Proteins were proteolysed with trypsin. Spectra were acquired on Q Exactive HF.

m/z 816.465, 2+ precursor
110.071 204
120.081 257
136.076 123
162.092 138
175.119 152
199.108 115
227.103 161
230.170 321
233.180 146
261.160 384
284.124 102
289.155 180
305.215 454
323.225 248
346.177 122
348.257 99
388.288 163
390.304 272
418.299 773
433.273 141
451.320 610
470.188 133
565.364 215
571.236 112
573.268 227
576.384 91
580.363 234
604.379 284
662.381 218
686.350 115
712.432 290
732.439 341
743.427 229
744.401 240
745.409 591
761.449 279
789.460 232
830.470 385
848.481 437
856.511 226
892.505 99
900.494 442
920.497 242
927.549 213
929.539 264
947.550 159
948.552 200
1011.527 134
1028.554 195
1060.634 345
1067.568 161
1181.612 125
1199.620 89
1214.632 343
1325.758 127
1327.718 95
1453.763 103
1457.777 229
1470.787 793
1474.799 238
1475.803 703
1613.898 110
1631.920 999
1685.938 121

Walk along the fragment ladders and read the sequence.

A neutral mass of 1630.915 Da follows from the precursor at m/z 816.465 with charge 2+.

With water plus a proton (19.018) as the starting point, the y ladder from the C-terminus reads:
y1 451.320: +432.302 = K(+304.21)
y2 565.364: +114.044 = N
y3 712.432: +147.068 = F
y5 900.494: +188.062 = a gap consistent with G + M, or S + T
y6 1028.554: +128.060 = Q
y7 1214.632: +186.078 = W
The gap from the last y ion to the whole peptide (MH+) is 417.29, which corresponds to L/I with the terminal +304.21

The b ladder begins at 1.007 (a proton) and is read from the N-terminus:
b1 418.299: +417.292 = L/I with the terminal +304.21
b2 604.379: +186.080 = W
b3 732.439: +128.060 = Q
b4 789.460: +57.021 = G
b5 920.497: +131.037 = M
b6 1067.568: +147.071 = F
b7 1181.612: +114.044 = N
Subtracting water and the last b ion from MH+: 432.30 = K(+304.21)

The peptide in the match is [TMTpro]-LWQGMFNK[TMTpro], at 1630.915 Da by calculation. The ladders do not distinguish L from I.

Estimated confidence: high
Explained peaks:
- F immonium, 120.08
- intact tag, 305.22
- a1, 390.30
- b1, 418.30
- y1, 451.32
- y2, 565.36
- a2, 576.38
- b2, 604.38
- y3, 712.43
- b3, 732.44
- b4, 789.46
- a5, 892.51
- y5, 900.49
- b5, 920.50
- y6-17, 1011.53
- y6, 1028.55
- b6, 1067.57
- b7, 1181.61
- y7, 1214.63
- prec, 1631.92